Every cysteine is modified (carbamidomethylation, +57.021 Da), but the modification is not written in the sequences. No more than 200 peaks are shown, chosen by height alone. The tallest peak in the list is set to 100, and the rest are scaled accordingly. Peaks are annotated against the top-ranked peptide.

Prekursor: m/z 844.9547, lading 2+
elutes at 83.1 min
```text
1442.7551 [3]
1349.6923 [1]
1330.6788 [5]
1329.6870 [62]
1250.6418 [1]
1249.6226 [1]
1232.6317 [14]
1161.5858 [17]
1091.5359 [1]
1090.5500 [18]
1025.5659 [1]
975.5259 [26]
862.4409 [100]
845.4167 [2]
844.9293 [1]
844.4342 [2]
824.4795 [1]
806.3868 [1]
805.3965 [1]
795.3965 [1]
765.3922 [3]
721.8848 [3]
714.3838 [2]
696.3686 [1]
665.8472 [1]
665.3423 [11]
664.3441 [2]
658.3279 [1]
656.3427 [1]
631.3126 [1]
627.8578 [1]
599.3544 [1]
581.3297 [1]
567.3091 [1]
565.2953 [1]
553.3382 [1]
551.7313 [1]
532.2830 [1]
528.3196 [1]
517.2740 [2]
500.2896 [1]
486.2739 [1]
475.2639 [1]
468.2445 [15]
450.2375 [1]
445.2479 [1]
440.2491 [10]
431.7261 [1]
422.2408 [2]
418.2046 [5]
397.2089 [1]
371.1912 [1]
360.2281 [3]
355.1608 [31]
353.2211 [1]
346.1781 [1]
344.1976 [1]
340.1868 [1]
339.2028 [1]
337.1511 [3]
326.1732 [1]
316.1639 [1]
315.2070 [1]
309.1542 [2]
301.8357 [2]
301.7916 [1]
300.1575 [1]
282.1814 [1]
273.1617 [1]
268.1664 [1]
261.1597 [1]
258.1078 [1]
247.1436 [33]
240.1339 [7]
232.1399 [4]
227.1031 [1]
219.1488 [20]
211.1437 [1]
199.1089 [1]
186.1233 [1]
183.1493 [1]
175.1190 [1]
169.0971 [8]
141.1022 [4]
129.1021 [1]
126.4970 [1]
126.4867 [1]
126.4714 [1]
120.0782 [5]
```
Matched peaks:
immonium F	120.0782
int(PA-28)	141.1022
int(PA)	169.0971
y1	175.1190
int(LP-28)	183.1493
int(PT)	199.1089
int(LP)	211.1437
a2	219.1488
y2	232.1399
int(PAA)	240.1339
b2	247.1436
int(AAD)	258.1078
int(FL)	261.1597
int(LPA)	282.1814
int(ADI)	300.1575
int(DIP)	326.1732
int(PTF)	346.1781
int(LPAA)	353.2211
int(PAAD)	355.1608
b3	360.2281
int(AADI)	371.1912
int(ADIP)	397.2089
y4	418.2046
y8^2	431.7261
int(PTFV)	445.2479
int(PAADI)	468.2445
y5	517.2740
b5	528.3196
int(PAADIP)	565.2953
b6	599.3544
int(PTFVGE)	631.3126
y13-18^2	656.3427
y6	664.3441
y13^2	665.3423
y13^2 M+1	665.8472
b7-18	696.3686
b7	714.3838
y14^2	721.8848
y7	765.3922
y8	862.4409
y9	975.5259
b10	1025.5659
y10	1090.5500
y11	1161.5858
y12	1232.6317
y13	1329.6870
y13 M+1	1330.6788
y14	1442.7551
Peptide matches: {"VFLPAADIPTFVGEGR": "almost certain"}
Mods: none | Precursor mass error: +0.9 ppm | Bond coverage: 13 of 15 | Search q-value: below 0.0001 | Protein: ATP phosphoribosyltransferase (SMACR_02770, A0A8S8ZZE3) | Position in protein: 55-70 | Organism: Sordaria macrospora | Termini: one end was not made by the enzyme | Residues whose order the peaks leave open: V1-F2, G13-E14

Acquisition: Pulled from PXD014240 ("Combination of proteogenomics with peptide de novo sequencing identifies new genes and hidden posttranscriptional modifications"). Taxon: Sordaria macrospora. Experimental condition: strain: R19027 (wild type); genotype: wild type; genome: PRJNA391581; material: mycelium; time: 7 days; medium: BMM liquid medium; method: trypsin digestion, pH 8. Enzyme: trypsin.